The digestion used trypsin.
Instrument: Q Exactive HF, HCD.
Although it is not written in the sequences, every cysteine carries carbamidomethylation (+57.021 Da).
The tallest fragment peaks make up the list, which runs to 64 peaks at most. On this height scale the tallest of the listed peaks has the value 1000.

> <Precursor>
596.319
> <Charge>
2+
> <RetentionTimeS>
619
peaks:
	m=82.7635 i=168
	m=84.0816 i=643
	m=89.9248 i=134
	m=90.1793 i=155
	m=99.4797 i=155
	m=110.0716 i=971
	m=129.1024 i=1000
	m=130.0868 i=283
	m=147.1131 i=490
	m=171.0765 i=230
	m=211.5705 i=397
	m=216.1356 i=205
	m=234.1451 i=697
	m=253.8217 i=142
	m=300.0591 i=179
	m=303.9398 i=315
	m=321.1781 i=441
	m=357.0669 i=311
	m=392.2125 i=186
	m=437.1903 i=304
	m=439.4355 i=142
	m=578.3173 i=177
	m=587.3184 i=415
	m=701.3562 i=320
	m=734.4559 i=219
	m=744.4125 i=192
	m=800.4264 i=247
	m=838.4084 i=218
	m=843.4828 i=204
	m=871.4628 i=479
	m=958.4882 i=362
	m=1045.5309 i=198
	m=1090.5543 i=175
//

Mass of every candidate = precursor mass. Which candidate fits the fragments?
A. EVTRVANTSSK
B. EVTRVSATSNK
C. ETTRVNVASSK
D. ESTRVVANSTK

Option C: ETTRVNVASSK.

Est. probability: 99%
Annotated peaks: y1-18 = 129.1024, y2 = 234.1451, imm. K-17 = 84.0816, y1 = 147.1131, b8 = 871.4628, y3 = 321.1781, b5 = 587.3184, b9 = 958.4882, b6 = 701.3562, y1-17 = 130.0868, b7 = 800.4264, y2-18 = 216.1356, y8-17 = 843.4828, b10 = 1045.5309, y4 = 392.2125